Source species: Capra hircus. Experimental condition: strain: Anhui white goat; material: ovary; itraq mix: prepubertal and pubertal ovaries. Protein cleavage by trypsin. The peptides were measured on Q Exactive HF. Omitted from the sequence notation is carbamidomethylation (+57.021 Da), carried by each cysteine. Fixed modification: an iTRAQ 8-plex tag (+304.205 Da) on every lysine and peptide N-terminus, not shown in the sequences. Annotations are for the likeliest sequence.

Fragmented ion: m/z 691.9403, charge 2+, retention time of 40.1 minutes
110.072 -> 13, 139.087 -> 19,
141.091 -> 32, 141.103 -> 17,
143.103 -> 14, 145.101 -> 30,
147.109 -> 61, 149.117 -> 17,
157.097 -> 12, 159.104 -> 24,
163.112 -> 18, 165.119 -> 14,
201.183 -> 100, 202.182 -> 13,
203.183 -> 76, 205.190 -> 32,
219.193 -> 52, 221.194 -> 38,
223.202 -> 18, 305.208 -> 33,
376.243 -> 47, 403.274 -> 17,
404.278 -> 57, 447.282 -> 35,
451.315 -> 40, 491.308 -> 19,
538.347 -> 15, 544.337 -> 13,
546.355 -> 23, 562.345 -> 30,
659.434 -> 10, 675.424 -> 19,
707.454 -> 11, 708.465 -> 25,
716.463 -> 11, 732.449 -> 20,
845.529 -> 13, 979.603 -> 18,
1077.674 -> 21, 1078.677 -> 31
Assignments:
305.208  whole tag
404.278  b_1
451.315  y_1
491.308  b_2
538.347  y_2
544.337  b_3-H2O
562.345  b_3
675.424  b_4
732.449  b_5
845.529  b_6
979.603  y_7
Candidates:
  VSALGLSK - almost certain
Calculated mass: 1381.8754 Da | Precursor mass error: -6.8 ppm | Intensity explained: 25% | Bond coverage: 7 of 7 | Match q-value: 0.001 | Precursor neutral mass: 1381.866 Da | Residues the ladder does not order: none